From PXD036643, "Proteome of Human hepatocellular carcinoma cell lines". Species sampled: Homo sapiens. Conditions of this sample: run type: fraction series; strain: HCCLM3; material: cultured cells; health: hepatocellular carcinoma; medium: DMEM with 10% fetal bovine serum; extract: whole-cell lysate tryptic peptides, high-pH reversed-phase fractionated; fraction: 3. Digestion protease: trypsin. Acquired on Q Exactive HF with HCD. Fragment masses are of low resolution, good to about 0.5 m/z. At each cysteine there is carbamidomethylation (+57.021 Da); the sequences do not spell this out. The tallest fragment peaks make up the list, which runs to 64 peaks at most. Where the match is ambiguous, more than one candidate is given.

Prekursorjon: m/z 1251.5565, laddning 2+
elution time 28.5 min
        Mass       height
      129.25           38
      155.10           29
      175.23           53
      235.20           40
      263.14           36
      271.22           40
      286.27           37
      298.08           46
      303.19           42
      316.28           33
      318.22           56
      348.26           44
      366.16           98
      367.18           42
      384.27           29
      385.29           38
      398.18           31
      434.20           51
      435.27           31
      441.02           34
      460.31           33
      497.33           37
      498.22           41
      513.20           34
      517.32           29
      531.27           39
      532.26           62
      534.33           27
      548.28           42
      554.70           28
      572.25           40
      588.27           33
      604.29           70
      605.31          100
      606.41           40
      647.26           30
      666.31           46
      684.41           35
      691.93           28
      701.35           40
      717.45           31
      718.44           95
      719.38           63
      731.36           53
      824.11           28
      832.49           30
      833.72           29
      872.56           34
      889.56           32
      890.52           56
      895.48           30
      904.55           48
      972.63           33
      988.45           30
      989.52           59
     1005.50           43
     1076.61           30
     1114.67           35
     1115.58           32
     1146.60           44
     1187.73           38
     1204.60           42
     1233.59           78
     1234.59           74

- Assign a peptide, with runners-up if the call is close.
  LDHCGTGTAAGQEQATGEWQTQR
Match confidence: high

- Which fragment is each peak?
  b3	366.16
y5	718.44
y4	532.26
y12^2+	731.36
y1	175.23
y7	904.55
b6-H2O	666.31
y8	1005.50
y10	1204.60
y2	303.19
b6	684.41
y9	1076.61

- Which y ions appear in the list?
  y1, y2, y4, y5, y7, y8, y9, y10 and y12.

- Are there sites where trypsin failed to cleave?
  Zero missed sites.

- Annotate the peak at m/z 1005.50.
  m/z: 1005.50 | Ion: y8 | Description: the last 8 residues (TGEWQTQR), charge 1+

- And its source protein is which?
  NFX1-type zinc finger-containing protein 1 (ZNFX1, Q9P2E3), residues 869 to 891.